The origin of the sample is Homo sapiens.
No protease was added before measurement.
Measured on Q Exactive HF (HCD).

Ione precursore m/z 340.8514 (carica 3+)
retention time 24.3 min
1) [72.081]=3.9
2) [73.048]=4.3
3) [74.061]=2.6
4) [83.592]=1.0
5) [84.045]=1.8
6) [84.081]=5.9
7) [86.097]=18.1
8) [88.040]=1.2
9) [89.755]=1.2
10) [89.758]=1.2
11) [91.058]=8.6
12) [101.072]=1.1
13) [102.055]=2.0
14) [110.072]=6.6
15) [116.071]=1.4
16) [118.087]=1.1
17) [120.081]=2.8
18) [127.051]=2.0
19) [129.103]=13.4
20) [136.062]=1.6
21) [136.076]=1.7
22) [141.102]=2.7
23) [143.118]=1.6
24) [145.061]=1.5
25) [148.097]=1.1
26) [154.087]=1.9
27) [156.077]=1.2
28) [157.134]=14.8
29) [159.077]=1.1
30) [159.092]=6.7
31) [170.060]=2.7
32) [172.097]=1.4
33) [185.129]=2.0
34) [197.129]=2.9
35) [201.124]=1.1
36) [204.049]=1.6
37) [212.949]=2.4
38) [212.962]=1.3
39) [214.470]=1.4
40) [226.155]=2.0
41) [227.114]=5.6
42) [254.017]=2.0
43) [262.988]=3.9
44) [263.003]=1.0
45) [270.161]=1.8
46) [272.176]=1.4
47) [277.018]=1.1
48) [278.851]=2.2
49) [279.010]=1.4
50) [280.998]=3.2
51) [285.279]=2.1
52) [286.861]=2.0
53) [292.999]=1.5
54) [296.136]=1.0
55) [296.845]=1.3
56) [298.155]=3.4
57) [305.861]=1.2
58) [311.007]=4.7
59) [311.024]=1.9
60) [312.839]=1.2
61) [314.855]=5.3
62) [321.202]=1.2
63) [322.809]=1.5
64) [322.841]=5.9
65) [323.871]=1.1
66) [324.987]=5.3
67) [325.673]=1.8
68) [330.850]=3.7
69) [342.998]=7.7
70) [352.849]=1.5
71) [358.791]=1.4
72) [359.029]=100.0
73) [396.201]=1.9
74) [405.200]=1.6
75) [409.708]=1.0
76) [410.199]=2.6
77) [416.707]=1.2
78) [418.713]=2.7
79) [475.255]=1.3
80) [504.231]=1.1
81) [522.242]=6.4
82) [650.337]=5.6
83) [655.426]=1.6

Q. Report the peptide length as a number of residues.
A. The peptide is 9 residues long.

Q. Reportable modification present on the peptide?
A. No.

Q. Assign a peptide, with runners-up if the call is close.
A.
1. ALWKGTHHA, 0.99

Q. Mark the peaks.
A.
74.061,immonium T
84.081,immonium K-NH3
86.097,immonium L/I
110.072,immonium H
157.134,a2
159.092,immonium W
185.129,b2
227.114,y2
296.136,int. GTH
325.673,y6++
409.708,y7-H2O++
410.199,y7-NH3++
418.713,y7++
475.255,y8++
504.231,y5-H2O
522.242,y5
650.337,y6

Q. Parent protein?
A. Ubiquitin carboxyl-terminal hydrolase 19 (USP19, O94966), residues 556 to 564.

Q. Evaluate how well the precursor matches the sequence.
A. The calculated m/z equals 340.8506; accordingly, the error equals +2.2 ppm.